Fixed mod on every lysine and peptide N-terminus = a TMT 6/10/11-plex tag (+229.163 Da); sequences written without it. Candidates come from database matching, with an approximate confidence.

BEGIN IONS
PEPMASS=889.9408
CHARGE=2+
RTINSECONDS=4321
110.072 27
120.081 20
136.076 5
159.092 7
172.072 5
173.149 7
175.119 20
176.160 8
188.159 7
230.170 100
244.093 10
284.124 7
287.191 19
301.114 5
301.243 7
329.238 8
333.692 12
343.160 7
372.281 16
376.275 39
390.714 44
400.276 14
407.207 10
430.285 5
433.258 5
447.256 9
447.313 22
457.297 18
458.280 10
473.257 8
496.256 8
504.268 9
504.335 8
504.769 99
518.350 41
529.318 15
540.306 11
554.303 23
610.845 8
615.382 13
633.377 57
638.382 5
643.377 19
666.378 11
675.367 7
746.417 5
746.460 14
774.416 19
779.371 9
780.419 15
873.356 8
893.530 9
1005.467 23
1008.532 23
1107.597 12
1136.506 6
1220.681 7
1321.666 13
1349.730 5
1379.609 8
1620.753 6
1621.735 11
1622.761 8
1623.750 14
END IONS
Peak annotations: 175.119 [y1] | 407.207 [y3] | 779.371 [y7] | 1005.467 [y9] | 1136.506 [y10] | 1379.609 [y12] | 287.191 [b1] | 400.276 [b2] | 457.297 [b3] | 643.377 [b4] | 774.416 [b5] | 372.281 [a2] | 615.382 [a4] | 746.417 [a5] | 159.092 [Imm-W] | 230.170 [whole tag]
Sequence: GIGWMPEGSVEMTR - almost certain
Formula: C74[13C]4H124N19[15N]O23S2
Mass error: -1.3 ppm
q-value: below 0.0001
Source protein: Nebulin (NEB, F6U1P4)
Observed mass: 1777.867 Da
Order taken from the database: P6-E7, G8-E11, M12-T13
Further peaks fit a co-eluting peptide: LGEHNIDVLEGNEQFINAAK, charge 3, m/z 890.48; its peaks: 376.275 [y1] | 447.313 [y2] | 518.350 [y3] | 529.318 [b3] | 666.378 [b4] | 780.419 [b5] | 1008.532 [b7] | 1107.597 [b8] | 1220.681 [b9] | 1349.730 [b10]

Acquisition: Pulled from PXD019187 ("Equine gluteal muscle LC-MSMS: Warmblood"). Organism(s): Equus caballus. The study asks which molecular changes drive myofibrillar myopathy (MFM) in Warmblood horses. Gluteus medius biopsies from 5 MFM and 4 control Warmblood horses were profiled by TMT10 quantitative proteomics alongside a separate mRNA-seq dataset. Recorded for this sample: strain: Warmblood; material: gluteus medius muscle; mixed groups: myofibrillar myopathy and control horses in one TMT10 set; extract: RIPA buffer protein extract, tryptic peptides. Enzyme used for proteolysis: trypsin. Note that the instrument was Q Exactive HF.